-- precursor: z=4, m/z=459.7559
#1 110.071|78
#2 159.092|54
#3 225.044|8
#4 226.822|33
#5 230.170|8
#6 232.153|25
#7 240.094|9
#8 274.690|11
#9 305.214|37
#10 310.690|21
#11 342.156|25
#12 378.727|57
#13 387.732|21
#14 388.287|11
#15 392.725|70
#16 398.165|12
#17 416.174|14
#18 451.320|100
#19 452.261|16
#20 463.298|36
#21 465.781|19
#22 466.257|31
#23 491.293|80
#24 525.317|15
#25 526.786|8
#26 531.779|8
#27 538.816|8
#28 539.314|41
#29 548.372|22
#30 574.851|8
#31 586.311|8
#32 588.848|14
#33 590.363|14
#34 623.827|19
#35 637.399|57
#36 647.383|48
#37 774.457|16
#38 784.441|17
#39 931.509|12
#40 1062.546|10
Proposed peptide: [TMTpro]-WVGHFMHWK[TMTpro] - almost certain
Modifications: a TMTpro tag on the N-terminus and a TMTpro tag on K9 | Formula: C77[13C]14H128N18[15N]4O16S | Bonds covered: 8 of 8 | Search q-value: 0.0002 | Source protein: phosphatidylserine decarboxylase (psd, Q6MLZ2) | Location: 28-36 | Observed mass: 1834.994 Da
Annotation: {"110.071": "immonium H", "159.092": "immonium W", "305.214": "cleaved tag", "310.690": "y2-NH3++", "342.156": "internal-GHF", "387.732": "y3++", "392.725": "b4++", "416.174": "internal-HFM", "451.320": "y1", "463.298": "a1", "466.257": "b5++", "491.293": "b1", "526.786": "y5++", "531.779": "b6++", "590.363": "b2", "623.827": "y7++", "637.399": "y2", "647.383": "b3", "774.457": "y3", "784.441": "b4", "931.509": "b5", "1062.546": "b6"}

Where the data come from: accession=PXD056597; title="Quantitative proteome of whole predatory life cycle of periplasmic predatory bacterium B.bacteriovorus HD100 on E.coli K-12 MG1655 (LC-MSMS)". The biological material was derived from Bdellovibrio bacteriovorus HD100. The sample: strain: HD100 and K-12 MG1655; material: cell pellet; genotype: wild type; medium: Ca/HEPES buffer. Peptides were produced with trypsin as the protease. Which instrument? Orbitrap Fusion Lumos.